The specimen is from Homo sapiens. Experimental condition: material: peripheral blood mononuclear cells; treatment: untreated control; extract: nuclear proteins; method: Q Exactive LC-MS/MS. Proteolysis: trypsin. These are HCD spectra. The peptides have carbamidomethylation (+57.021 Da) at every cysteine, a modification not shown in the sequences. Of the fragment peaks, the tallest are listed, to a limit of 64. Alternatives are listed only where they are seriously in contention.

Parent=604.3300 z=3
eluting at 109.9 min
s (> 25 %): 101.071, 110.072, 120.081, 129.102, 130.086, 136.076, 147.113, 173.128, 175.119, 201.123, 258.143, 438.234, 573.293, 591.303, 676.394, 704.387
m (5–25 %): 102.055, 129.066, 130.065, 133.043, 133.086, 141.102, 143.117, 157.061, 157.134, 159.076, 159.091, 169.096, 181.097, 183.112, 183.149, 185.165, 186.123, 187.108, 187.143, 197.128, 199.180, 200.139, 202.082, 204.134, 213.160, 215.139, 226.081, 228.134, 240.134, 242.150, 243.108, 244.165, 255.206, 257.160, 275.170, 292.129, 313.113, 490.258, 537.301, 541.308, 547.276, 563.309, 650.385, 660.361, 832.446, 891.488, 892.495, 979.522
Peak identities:
mz,ion
147.11,y1 +K
275.17,y2 +Q
438.23,y3 +Y
537.30,y4 +V
650.39,y5 +L
892.50,y7 +NQ
979.52,y8 +S
490.26,b3 +RWF
591.30,b4 +T
704.39,b5 +I
832.45,b6 +Q
129.10,y1-H2O
130.09,y1-NH3
257.16,y2-H2O
258.14,y2-NH3
573.29,b4-H2O
563.31,a4
676.39,a5
185.17,int(LV-CO)
187.14,int(TI-CO)
197.13,int(TI-H2O)
202.08,int(SN)
213.16,int(LV)
215.14,int(TI)
242.15,int(IQ)
243.11,int(NQ)
292.13,int(YQ)
101.07,imm. Q
120.08,imm. F
136.08,imm. Y
159.09,imm. W
Candidate: RWFTIQSNQLVYQK, 90%
Calculated monoisotopic mass: 1809.9526 Da; Bonds covered: 10 of 13; Protein: Arf-GAP with coiled-coil, ANK repeat and PH domain-containing protein 1 (ACAP1, Q15027); Protein's organism: Homo sapiens